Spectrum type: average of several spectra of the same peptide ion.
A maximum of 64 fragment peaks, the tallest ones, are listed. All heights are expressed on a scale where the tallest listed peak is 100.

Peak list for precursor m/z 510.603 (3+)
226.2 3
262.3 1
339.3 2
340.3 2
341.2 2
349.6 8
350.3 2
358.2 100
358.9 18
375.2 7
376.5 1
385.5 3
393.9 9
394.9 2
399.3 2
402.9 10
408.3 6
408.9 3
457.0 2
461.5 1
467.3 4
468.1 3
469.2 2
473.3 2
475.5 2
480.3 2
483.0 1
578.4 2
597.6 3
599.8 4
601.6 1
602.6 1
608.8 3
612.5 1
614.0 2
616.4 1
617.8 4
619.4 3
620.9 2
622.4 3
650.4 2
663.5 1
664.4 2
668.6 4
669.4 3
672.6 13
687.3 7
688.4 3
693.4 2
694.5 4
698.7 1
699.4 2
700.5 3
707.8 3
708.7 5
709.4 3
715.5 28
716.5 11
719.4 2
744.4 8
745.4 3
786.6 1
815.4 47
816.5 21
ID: KPLEEFAPQDISR
Match confidence: very high
Monoisotopic mass: 1528.7886 Da
Explained intensity: 61%
Backbone bonds with an ion: 5 of 12
Protein's organism: Schizosaccharomyces pombe
Peak labels:
- y6++, 358.2
- b7, 815.4
- y6, 715.5
- b7 iso1, 816.5
- y6 iso1, 716.5
- y7++, 393.9
- b6, 744.4
- y3, 375.2
- b7++, 408.3
- y8++, 467.3
- b6 iso1, 745.4
- b2, 226.2
- b10++, 578.4

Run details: The sample was prepared from Schizosaccharomyces pombe. Fragmentation technique: CID. MS2 resolution: low (0.5 m/z tolerance).